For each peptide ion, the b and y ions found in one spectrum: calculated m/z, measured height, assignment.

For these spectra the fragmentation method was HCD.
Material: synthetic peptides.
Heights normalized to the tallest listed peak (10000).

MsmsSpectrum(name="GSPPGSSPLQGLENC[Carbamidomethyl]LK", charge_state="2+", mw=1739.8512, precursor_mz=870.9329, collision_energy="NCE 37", peak_list=[(147.113,1801,"y1"),(242.114,1100,"b3"),(260.197,1300,"y2"),(339.166,1400,"b4"),(396.188,300,"b5"),(420.228,1899,"y3"),(483.220,300,"b6"),(534.270,2900,"y4"),(570.252,600,"b7"),(586.311,700,"y10^2"),(629.827,100,"y11^2"),(663.313,1899,"y5"),(750.380,3601,"y14^2"),(776.397,800,"y6"),(798.906,10000,"y15^2"),(833.419,4800,"y7"),(961.477,1300,"y8"),(1074.561,700,"y9"),(1171.614,5200,"y10"),(1258.646,1200,"y11"),(1345.678,600,"y12"),(1402.699,1100,"y13"),(1499.752,2600,"y14")])

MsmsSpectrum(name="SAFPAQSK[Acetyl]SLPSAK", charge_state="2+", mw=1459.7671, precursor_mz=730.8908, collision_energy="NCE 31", peak_list=[(147.113,500,"y1"),(159.076,800,"b2"),(218.150,500,"y2"),(305.182,500,"y3"),(306.145,700,"b3"),(402.235,5098,"y4"),(403.198,200,"b4"),(494.277,500,"y9^2"),(515.319,700,"y5"),(529.796,300,"y10^2"),(578.322,10000,"y11^2"),(602.351,1300,"y6"),(651.856,2900,"y12^2"),(772.456,1000,"y7"),(859.488,3000,"y8"),(987.547,1801,"y9"),(1058.584,2200,"y10"),(1155.637,5200,"y11"),(1302.705,200,"y12")])

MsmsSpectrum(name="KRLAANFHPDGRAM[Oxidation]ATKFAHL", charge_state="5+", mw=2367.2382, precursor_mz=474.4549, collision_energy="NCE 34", peak_list=[(132.102,5349,"y1"),(199.647,233,"b3^2"),(235.166,465,"b4^2"),(244.137,1279,"y4^2"),(269.161,10000,"y2"),(270.684,349,"b5^2"),(285.203,465,"b2"),(308.184,581,"y5^2"),(313.515,349,"b8^3"),(327.706,698,"b6^2"),(340.198,4304,"y3"),(358.708,465,"y6^2"),(384.209,233,"b10^3"),(394.227,233,"y7^2"),(398.287,233,"b3"),(401.240,814,"b7^2"),(403.216,1047,"b11^3"),(406.885,6746,"y11^3"),(445.228,1861,"y12^3"),(455.250,814,"b12^3"),(469.325,465,"b4"),(469.770,7445,"b8^2"),(477.578,9069,"y13^3"),(478.929,349,"b13^3"),(487.266,5698,"y4"),(503.263,349,"y9^2"),(523.265,1279,"y14^3"),(527.940,349,"b14^3"),(540.362,1163,"b5"),(551.619,349,"b15^3"),(572.288,233,"y15^3"),(575.809,3373,"b10^2"),(585.302,1163,"b16^3"),(604.320,3140,"b11^2"),(609.824,2325,"y11^2"),(615.361,1396,"y5"),(628.000,465,"b17^3"),(633.981,349,"y17^3"),(654.405,3024,"b6"),(667.338,2442,"y12^2"),(715.864,3373,"y13^2"),(801.473,3373,"b7"),(938.532,349,"b8")])

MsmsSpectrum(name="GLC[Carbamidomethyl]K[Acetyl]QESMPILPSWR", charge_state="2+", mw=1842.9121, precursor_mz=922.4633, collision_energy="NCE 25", peak_list=[(175.119,400,"y1"),(331.143,800,"b3"),(361.198,300,"y2"),(448.230,300,"y3"),(501.249,400,"b4"),(545.283,10000,"y4"),(629.308,500,"b5"),(658.367,2100,"y5"),(742.368,300,"b13^2"),(757.395,200,"y12^2"),(758.350,800,"b6"),(837.411,600,"y13^2"),(845.382,500,"b7"),(868.504,7598,"y7"),(976.423,2000,"b8"),(999.544,1200,"y8"),(1086.576,2200,"y9"),(1186.559,900,"b10"),(1215.619,2000,"y10"),(1299.644,2400,"b11"),(1343.678,1400,"y11"),(1513.783,500,"y12")])

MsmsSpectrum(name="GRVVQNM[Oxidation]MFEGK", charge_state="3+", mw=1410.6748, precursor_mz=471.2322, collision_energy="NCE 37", peak_list=[(147.113,4299,"y1"),(204.134,10000,"y2"),(214.130,3101,"b2"),(240.626,200,"y4^2"),(270.666,400,"b5^2"),(313.198,3101,"b3"),(327.688,500,"b6^2"),(333.177,3000,"y3"),(401.205,900,"b7^2"),(412.267,5601,"b4"),(480.245,6499,"y4"),(540.325,5400,"b5"),(611.286,3301,"y5"),(654.368,6899,"b6"),(758.321,400,"y6"),(801.404,600,"b7")])